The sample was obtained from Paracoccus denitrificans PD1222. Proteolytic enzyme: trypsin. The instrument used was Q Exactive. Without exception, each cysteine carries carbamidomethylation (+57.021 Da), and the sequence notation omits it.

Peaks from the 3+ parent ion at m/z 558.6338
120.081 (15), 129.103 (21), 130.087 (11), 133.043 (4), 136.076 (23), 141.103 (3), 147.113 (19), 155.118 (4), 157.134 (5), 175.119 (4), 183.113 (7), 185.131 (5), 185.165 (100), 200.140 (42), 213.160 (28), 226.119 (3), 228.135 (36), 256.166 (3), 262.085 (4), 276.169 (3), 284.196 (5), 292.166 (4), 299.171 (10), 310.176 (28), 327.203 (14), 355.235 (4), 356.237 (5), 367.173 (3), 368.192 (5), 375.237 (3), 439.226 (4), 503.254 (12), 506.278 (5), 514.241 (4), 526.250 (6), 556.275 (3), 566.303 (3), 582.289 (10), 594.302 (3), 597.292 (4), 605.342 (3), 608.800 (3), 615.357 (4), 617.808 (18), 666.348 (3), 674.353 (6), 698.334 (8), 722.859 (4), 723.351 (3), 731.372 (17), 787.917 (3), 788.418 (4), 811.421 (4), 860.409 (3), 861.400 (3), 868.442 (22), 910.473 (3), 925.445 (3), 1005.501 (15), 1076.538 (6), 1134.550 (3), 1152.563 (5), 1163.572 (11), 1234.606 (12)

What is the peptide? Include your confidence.
VINIASAHGLTASEYK - very high

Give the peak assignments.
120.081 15 unknown
129.103 21 y1-H2O
130.087 11 y1-NH3
133.043 4 unknown
136.076 23 immonium Y
141.103 3 unknown
147.113 19 y1
155.118 4 unknown
157.134 5 internal-IA-CO
175.119 4 unknown
183.113 7 unknown
185.131 5 internal-IA
185.165 100 a2
200.140 42 internal-IN-CO
213.160 28 b2
226.119 3 unknown
228.135 36 internal-IN
256.166 3 unknown
262.085 4 unknown
276.169 3 unknown
284.196 5 unknown
292.166 4 y2-H2O
299.171 10 internal-NIA
310.176 28 y2
327.203 14 b3
355.235 4 unknown
356.237 5 unknown
367.173 3 internal-ASAH
368.192 5 unknown
375.237 3 unknown
439.226 4 unknown
503.254 12 y9++
506.278 5 unknown
514.241 4 unknown
526.250 6 y4
556.275 3 unknown
566.303 3 unknown
582.289 10 y11++
594.302 3 unknown
597.292 4 y5
605.342 3 unknown
608.800 3 y12-H2O++
615.357 4 unknown
617.808 18 y12++
666.348 3 unknown
674.353 6 y13++
698.334 8 y6
722.859 4 y14-NH3++
723.351 3 unknown
731.372 17 y14++
787.917 3 y15++
788.418 4 y15++ 13C
811.421 4 y7
860.409 3 unknown
861.400 3 unknown
868.442 22 y8
910.473 3 unknown
925.445 3 unknown
1005.501 15 y9
1076.538 6 y10
1134.550 3 unknown
1152.563 5 unknown
1163.572 11 y11
1234.606 12 y12

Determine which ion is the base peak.
Ion a2 is the peak at m/z 185.165: the first 2 residues (VI), charge 1+, minus CO.

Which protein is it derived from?
3-hydroxybutyrate dehydrogenase (Pden_0932, A1B0J9), residues 137 to 152.

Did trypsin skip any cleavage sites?
No missed cleavages.

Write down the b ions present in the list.
b2 and b3.